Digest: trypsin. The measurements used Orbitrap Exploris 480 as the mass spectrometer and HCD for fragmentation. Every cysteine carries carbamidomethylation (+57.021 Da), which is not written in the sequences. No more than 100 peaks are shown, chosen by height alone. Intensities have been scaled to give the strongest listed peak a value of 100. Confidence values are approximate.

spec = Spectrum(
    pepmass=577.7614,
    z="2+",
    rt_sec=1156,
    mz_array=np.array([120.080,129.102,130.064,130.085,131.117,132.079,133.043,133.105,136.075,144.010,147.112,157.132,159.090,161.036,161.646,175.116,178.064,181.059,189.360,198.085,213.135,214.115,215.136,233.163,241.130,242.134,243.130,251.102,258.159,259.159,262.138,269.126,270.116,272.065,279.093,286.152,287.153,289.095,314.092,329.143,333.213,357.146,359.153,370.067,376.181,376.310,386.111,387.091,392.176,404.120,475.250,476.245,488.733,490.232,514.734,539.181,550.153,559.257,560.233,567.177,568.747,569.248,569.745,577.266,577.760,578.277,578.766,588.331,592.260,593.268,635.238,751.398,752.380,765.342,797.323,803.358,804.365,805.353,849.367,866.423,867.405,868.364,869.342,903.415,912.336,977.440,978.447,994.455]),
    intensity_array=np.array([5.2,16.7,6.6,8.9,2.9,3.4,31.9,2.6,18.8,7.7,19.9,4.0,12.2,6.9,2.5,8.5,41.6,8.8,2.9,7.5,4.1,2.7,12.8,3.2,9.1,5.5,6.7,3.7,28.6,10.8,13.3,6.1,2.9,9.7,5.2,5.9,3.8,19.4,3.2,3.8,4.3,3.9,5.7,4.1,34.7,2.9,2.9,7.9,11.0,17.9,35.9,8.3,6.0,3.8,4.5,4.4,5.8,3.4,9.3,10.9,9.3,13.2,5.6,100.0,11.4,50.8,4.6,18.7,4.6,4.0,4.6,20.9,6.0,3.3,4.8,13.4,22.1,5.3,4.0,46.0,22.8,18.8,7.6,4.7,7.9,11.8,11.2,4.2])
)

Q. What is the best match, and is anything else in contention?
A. CQDYIVNDK
Certainty: 99%

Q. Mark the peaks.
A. 129.102 is y1-H2O+; 130.085 is y1-NH3+; 133.043 is a1+; 136.075 is imm. Y; 147.112 is y1+; 262.138 is y2+; 272.065 is b2-NH3+; 286.152 is y5-NH3++; 289.095 is b2+; 329.143 is internal VND; 359.153 is y3-NH3+; 376.181 is y3+; 386.111 is b3-H2O+; 387.091 is b3-NH3+; 404.120 is b3+; 475.250 is y4+; 488.733 is y8-H2O++; 550.153 is b4-NH3+; 567.177 is b4+; 568.747 is prec-H2O++; 569.248 is prec-NH3++; 569.745 is prec-NH3++ isotope; 577.760 is prec++; 588.331 is y5+; 751.398 is y6+; 866.423 is y7+; 977.440 is y8-NH3+; 978.447 is y8-NH3+ isotope

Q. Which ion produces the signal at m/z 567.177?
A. m/z 567.177 corresponds to b4+, i.e. the first 4 residues (CQDY), charge 1+.

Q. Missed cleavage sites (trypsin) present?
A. None.